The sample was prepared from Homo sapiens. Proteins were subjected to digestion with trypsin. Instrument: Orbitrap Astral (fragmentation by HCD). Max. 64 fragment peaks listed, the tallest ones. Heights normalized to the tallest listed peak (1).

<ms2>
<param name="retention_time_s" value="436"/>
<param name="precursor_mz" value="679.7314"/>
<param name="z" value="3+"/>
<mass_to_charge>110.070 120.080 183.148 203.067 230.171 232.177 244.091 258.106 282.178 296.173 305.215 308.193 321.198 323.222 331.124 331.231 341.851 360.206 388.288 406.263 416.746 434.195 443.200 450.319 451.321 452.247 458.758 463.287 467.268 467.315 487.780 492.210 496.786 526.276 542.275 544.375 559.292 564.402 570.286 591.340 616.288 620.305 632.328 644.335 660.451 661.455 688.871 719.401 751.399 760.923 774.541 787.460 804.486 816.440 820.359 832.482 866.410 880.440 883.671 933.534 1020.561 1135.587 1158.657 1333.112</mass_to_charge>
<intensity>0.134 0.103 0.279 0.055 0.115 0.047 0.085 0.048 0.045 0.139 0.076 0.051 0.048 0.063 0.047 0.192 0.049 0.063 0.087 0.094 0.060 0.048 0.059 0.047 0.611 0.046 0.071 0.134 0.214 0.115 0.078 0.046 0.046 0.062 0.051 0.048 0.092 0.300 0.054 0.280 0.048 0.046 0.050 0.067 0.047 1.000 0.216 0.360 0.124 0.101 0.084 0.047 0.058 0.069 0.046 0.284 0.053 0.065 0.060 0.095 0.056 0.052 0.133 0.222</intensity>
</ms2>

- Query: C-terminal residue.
  Lysine, symbol K.

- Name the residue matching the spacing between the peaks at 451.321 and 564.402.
  The peaks are 113.081 apart, matching leucine or isoleucine (L/I) with residue mass 113.084.

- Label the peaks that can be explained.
  - 203.067: internal SD
- 244.091: internal DQ
- 305.215: whole tag
- 331.124: internal SDQ
- 331.231: y3++
- 406.263: b1+
- 451.321: y1+
- 463.287: b2+
- 564.402: y2+
- 591.340: b3+
- 661.455: y3+
- 719.401: b4+
- 774.541: y4+
- 804.486: a5+
- 832.482: b5+
- 933.534: b6+
- 1020.561: b7+
- 1135.587: b8+

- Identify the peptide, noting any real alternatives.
  [TMTpro]-TGQQLTSDQLPIK[TMTpro]
How sure: almost certain
Also possible: n/a